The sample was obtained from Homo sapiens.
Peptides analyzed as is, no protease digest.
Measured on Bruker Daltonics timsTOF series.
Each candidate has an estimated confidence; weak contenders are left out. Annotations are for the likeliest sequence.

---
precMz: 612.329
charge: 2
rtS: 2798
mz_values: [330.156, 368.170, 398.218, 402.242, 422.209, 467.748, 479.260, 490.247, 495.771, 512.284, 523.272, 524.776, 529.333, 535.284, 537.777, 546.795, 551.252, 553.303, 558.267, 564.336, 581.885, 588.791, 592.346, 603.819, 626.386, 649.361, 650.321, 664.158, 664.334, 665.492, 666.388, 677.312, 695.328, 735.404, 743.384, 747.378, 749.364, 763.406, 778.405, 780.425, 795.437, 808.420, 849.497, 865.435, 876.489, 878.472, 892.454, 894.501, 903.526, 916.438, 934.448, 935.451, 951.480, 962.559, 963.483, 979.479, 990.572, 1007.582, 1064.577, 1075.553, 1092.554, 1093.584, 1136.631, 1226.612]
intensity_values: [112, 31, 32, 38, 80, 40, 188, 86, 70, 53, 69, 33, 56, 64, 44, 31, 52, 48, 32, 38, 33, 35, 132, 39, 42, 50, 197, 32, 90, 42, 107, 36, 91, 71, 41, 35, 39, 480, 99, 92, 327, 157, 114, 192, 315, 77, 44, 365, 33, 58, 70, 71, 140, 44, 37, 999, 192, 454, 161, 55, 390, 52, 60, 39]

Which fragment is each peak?
529.333 (y5); 666.388 (y6 +H); 795.437 (y7 +E); 398.218 (y7^2+); 894.501 (y8 +V); 1007.582 (y9 +L); 1136.631 (y10 +E); 330.156 (b3 +SEL); 558.267 (b5 +VE); 695.328 (b6 +H); 808.420 (b7 +L); 865.435 (b8 +G); 979.479 (b9 +N); 490.247 (b9^2+); 1092.554 (b10 +L); 546.795 (b10^2+); 649.361 (y6-NH3); 778.405 (y7-NH3); 876.489 (y8-H2O); 990.572 (y9-NH3); 495.771 (y9-NH3^2+); 677.312 (b6-H2O); 1075.553 (b10-NH3); 537.777 (b10-H2O^2+); 780.425 (a7); 951.480 (a9); 1064.577 (a10); 603.819 (precursor-NH3^2+); 422.209 (HLGN internal); 479.260 (LVEH internal)

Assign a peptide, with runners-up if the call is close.
SELVEHLGNLL 99%

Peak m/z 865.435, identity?
The ion observed at m/z 865.435 is b8. It represents the first 8 residues (SELVEHLG), charge 1+.

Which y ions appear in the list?
y5, y6, y7, y8, y9 and y10.

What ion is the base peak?
The ion observed at m/z 979.479 is b9. It represents the first 9 residues (SELVEHLGN), charge 1+.